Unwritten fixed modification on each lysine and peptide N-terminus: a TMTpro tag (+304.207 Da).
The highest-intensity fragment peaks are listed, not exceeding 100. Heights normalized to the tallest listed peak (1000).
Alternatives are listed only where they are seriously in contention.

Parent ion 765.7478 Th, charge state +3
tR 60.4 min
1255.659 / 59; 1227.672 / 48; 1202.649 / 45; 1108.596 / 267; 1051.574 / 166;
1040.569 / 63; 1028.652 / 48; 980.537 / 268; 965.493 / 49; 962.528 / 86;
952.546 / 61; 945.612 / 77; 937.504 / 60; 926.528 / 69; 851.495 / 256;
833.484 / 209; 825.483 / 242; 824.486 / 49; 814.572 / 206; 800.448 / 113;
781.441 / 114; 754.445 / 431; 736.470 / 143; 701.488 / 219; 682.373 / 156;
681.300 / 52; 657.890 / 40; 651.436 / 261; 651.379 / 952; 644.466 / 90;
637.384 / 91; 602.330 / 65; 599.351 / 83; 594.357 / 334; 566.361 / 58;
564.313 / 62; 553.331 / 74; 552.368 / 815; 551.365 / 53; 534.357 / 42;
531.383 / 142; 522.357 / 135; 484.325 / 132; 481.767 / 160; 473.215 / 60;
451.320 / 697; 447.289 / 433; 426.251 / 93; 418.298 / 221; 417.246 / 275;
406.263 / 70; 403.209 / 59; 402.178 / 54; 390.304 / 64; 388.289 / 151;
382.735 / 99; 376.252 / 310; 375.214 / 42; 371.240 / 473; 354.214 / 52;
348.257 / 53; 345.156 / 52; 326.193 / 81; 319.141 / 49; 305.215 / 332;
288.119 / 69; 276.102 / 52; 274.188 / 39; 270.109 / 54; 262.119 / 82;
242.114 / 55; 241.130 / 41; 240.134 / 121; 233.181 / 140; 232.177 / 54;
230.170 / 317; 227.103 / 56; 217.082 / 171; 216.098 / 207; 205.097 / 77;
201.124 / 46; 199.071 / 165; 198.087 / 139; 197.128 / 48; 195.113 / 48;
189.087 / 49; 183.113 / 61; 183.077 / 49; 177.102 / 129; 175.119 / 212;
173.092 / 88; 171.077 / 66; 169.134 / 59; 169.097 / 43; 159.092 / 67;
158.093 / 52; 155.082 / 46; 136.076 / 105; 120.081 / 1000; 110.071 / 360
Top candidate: AAFGLSEAGFNTACVTK
Confidence: high, 99%
PTMs: only the fixed ones; Molecular formula: C90[13C]14H165N21[15N]4O30S; Share of listed intensity explained: 59%; Protein: Succinate dehydrogenase [ubiquinone] flavoprotein subunit, mitochondrial (SDHA, P31040); Precursor neutral mass: 2294.222 Da; Residues the ladder does not order: L5-S6
Annotated peaks:
120.08 F immonium
651.38 b4
552.37 y2
451.32 y1
447.29 b2
754.45 y4
594.36 b3
305.22 whole tag
376.25 b1
980.54 b7
1108.60 b9
651.44 y3
851.50 b6
825.48 y5
833.48 b6-H2O
216.10 int(NT)
217.08 int(SE)
1051.57 b8
199.07 int(SE-H2O)
198.09 int(NT-H2O)
177.10 int(FG-CO)
173.09 int(TA)
962.53 b7-H2O
262.12 int(FN)
205.10 int(FG)
926.53 y6
288.12 int(SEA)
1040.57 y7
952.55 a7
183.11 int(LS-H2O)
1255.66 b10
566.36 a3
270.11 int(SEA-H2O)
348.26 a1
276.10 int(TAC)
319.14 int(GFN)
189.09 int(SE-CO)
1227.67 a10
155.08 int(TA-H2O)
201.12 int(LS)
534.36 y2-H2O

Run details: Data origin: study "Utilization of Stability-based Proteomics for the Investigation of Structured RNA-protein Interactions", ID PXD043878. Sample: Homo sapiens. Digest: trypsin. Peptides were fragmented with HCD and the spectra were recorded on Orbitrap Exploris 480.